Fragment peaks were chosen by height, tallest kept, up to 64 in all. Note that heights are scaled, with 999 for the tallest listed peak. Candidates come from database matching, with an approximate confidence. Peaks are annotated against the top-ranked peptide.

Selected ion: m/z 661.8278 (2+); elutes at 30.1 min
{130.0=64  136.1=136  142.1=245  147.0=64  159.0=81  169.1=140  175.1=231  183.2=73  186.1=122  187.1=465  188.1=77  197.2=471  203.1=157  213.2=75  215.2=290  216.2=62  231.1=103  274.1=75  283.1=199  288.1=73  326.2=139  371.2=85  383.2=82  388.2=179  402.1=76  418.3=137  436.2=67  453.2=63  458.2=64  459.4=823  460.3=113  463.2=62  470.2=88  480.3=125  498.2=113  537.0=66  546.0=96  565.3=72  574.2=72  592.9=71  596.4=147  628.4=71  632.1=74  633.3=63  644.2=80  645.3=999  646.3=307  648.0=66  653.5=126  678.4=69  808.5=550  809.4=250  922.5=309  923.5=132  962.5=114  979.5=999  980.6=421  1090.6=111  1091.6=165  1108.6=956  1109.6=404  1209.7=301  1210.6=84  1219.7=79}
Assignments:
175.1,y1
274.1,y2
388.2,y3
459.4,y4
645.3,y5
808.5,y6
922.5,y7
979.5,y8
1108.6,y9
1209.7,y10
215.2,b2
678.4,b6
371.2,y3-NH3
628.4,y5-NH3
962.5,y8-NH3
1090.6,y9-H2O
1091.6,y9-NH3
546.0,y9-H2O++
596.4,y10-H2O++
197.2,b2-H2O
326.2,b3-H2O
383.2,b4-H2O
498.2,b5-NH3
187.1,a2
136.1,imm Y
159.0,imm W
460.3,y4 iso1
646.3,y5 iso1
809.4,y6 iso1
923.5,y7 iso1
980.6,y8 iso1
1109.6,y9 iso1
1210.6,y10 iso1
Proposed peptide: LTEGNYWANVR
P(correct): 99%
Elemental formula: C59H87N17O18
Monoisotopic mass: 1321.6415 Da
Precursor mass error: -0.3 ppm
Matched intensity: 77%
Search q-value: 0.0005
Order taken from the database: none

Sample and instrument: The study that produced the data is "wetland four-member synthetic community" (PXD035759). Sample conditions: organism: Ruminiclostridium cellulolyticum + Desulfovibrio vulgaris + Methanospirillum hungatei + Methanosaeta concilii; strain: H10 + Hildenborough + JF-1 + GP6; material: cells (quad-culture cell pellet); medium: modified VM medium with 10 g/L cellulose. The enzyme used for digestion was trypsin. Fragment spectra were generated by HCD and measured on LTQ Orbitrap Elite. MS2 resolution: low (0.5 m/z tolerance).